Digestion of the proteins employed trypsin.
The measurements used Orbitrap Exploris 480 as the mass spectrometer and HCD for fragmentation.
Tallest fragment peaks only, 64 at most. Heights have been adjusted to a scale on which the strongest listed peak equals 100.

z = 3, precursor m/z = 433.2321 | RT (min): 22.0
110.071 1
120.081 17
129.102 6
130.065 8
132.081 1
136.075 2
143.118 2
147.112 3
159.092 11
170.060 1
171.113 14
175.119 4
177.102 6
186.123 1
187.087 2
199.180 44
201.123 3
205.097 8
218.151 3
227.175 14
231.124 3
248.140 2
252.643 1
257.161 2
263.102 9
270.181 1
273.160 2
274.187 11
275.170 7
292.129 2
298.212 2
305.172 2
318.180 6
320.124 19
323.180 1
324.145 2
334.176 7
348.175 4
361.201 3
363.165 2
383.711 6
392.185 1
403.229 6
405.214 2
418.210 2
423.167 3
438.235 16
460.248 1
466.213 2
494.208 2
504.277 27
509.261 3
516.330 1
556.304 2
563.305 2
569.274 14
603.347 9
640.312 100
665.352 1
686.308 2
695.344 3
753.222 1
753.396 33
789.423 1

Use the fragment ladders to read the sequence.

Charge 3+ and m/z 433.2321 put the neutral mass of the precursor at 1296.674 Da.

y ions, from the C-terminus, starting at water plus a proton (19.018):
y1 175.119: +156.101 = R
y2 274.187: +99.068 = V
y3 403.229: +129.042 = E
y4 504.277: +101.048 = T
y5 603.347: +99.070 = V
y6 789.423: +186.076 = W
Last y -> MH+ (whole peptide): 508.26 = a stretch of undetermined residues

Reading from the N-terminal end, the b series starts at a proton (1.007):
b2 186.123: +185.116 = a gap that fits G + K (order open)
b3 323.180: +137.057 = H
b4 509.261: +186.081 = W
b5 695.344: +186.083 = W

Together the steps give (185.116 Da)HWWVTEVR, with each open stretch written as its mass.

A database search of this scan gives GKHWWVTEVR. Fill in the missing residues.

185.116: GK, 185.116 by calculation
Total: 1296.673 Da calculated, 1296.674 Da from the precursor.

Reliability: almost certain
Assignments: 504.277 y4; 274.187 y2; 159.092 immonium W; 603.347 y5; 403.229 y3; 348.175 b5^2; 175.119 y1; 695.344 b5; 509.261 b4; 305.172 b3-H2O; 257.161 y2-NH3; 789.423 y6; 186.123 b2; 110.071 immonium H; 323.180 b3; 252.643 y4^2
Apparently also in the isolation window: LLAMYGAK/2 at m/z 433.74, with 147.112 y1; 218.151 y2; 227.175 b2; 275.170 y3; 298.212 b3; 438.235 y4; 569.274 y5; 640.312 y6; 753.396 y7